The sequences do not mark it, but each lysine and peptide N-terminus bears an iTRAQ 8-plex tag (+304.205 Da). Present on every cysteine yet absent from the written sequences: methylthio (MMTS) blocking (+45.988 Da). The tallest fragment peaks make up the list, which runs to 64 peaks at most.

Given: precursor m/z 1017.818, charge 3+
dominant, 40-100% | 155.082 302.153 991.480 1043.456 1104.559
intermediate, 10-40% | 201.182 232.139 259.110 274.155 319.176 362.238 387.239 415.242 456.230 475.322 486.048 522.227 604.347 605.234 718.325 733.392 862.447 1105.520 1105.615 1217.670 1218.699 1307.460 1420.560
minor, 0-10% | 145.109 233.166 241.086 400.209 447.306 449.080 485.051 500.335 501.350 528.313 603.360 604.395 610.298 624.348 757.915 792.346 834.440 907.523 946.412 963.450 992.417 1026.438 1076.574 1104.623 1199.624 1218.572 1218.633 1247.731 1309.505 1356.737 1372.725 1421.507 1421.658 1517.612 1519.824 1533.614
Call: GIEEEEILPGFILCDPNNLCHSGR (confidence 0.99)
Modifications: only the fixed ones
Formula: C123[13C]7H207N34[15N]O41S4
Share of listed intensity explained: 62%
Species: Homo sapiens
Neutral mass: 3050.432 Da
Peak assignments: [(155.082, "internal PG"), (232.139, "y2"), (302.153, "internal PGF"), (319.176, "y3"), (362.238, "b1"), (456.230, "y4"), (475.322, "b2"), (522.227, "y9^2"), (605.234, "y5"), (718.325, "y6"), (733.392, "b4"), (862.447, "b5"), (946.412, "y8"), (991.480, "b6"), (1026.438, "y9-NH3"), (1043.456, "y9"), (1076.574, "a7"), (1104.559, "b7"), (1199.624, "b8-H2O"), (1217.670, "b8"), (1307.460, "y11"), (1420.560, "y12"), (1533.614, "y13")]

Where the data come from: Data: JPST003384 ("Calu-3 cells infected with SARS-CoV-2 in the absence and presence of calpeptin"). Sample species: Homo sapiens. Conditions of this sample: strain: Calu-3; material: cells. Cleaved with trypsin. Data were collected on TripleTOF 5600.